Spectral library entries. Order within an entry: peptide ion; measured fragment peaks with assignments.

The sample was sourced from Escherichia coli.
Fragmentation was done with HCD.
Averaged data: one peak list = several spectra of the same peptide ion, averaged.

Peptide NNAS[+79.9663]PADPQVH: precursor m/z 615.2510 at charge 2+
86.097 9
87.056 10 a(1)
101.071 6 immonium Q
110.072 34 immonium H
112.051 20
124.021 5
124.465 13
124.481 15
124.486 9
124.490 18
124.495 16
124.503 35
124.507 14
124.513 75
124.521 100
124.530 99
124.534 14
124.537 43
124.543 65
124.548 77
124.553 27
124.557 87
124.563 45
124.568 69
124.577 55
124.588 35
124.594 5
124.596 10
124.607 12
124.616 17
124.627 6
129.102 30
130.087 6
136.062 32
147.113 19
152.057 20
156.077 39 y(1)
175.119 13
184.072 12
212.066 15 b(2)-17
213.597 5
221.403 10
226.119 12
229.093 30 b(2)
255.145 15 y(2)
283.104 5 b(3)-17
300.130 10 b(3)
325.187 16
352.125 11
452.218 10 y(9)-98^2
480.256 61 y(4)
497.991 7
498.171 34
498.255 5
498.330 12
557.754 11
582.750 5
595.284 9 y(5)
608.304 12
763.370 22 y(7)
832.393 10 y(8)-98
903.432 10 y(9)-98
1093.377 8
1093.514 8
Probability correct: 0.99

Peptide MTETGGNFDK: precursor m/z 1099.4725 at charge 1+
78.242 6
84.081 32 immonium K-17
88.215 6
97.367 78
104.053 9 immonium M
117.712 8
120.081 7 immonium F
122.157 8
122.164 14
129.102 29 y(1)-18
131.770 6
133.869 7
147.113 33 y(1)
213.087 13
215.085 29
229.093 13 int GGN
233.096 28 b(2)
233.320 6
234.125 8
244.990 6
246.155 10
262.140 48 y(2)
327.130 10
330.142 36 int TGGN
332.146 9 int TET
344.128 28
348.165 10
362.139 12 b(3)
376.160 11 int GGNF
409.208 65 y(3)
441.174 11
463.182 10 b(4)
474.166 9
477.214 12
491.193 12
506.230 24
523.250 62 y(4)
543.222 7
563.247 9 y(5)-17
580.271 54 y(5)
592.236 14
637.296 93 y(6)
646.245 8
656.227 11
673.259 11 b(7)-18
689.284 9
691.274 12 b(7)
720.330 10 y(7)-18
721.303 29
738.344 100 y(7)
820.331 13 b(8)-18
838.342 11 b(8)
849.376 13 y(8)-18
867.377 36 y(8)
890.463 12
953.365 10 b(9)
1081.457 41 parent-18
Probability correct: 0.99